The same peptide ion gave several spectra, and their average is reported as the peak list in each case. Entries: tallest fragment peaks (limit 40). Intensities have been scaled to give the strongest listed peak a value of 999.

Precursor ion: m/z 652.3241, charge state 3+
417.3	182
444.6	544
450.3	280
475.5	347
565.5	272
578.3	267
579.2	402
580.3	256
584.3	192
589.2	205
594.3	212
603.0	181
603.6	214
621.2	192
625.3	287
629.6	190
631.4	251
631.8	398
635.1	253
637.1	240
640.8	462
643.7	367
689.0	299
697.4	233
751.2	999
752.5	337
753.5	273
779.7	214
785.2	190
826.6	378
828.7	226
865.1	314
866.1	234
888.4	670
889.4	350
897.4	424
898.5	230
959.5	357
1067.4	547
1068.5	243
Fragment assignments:
- y4, 450.3
- y5 +E, 579.2
- y7 +GD, 751.2
- y8 +H, 888.4
- y9 +A, 959.5
- y12++ +EAV, 629.6
- b6, 584.3
- b7 +I, 697.4
- b8 +E, 826.6
- b9 +A, 897.4
- b11 +VA, 1067.4
- b12++ +H, 603.0
- b13++ +G, 631.8
- b14++ +D, 689.0
- y11++ or b17+++, 565.5
- y8 iso1, 889.4
- b9 iso1, 898.5
- b11 iso1, 1068.5
Peptide candidates:
1. RGVAEAIEAVAHGDESTSR, 0.99
PTMs: none; Molecular formula: C79H131N27O31; Intensity explained: 52%; Protein's organism: Escherichia coli

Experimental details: The sample originates from Escherichia coli. MS/MS fragmentation: CID. Fragment m/z values are accurate only to about 0.5.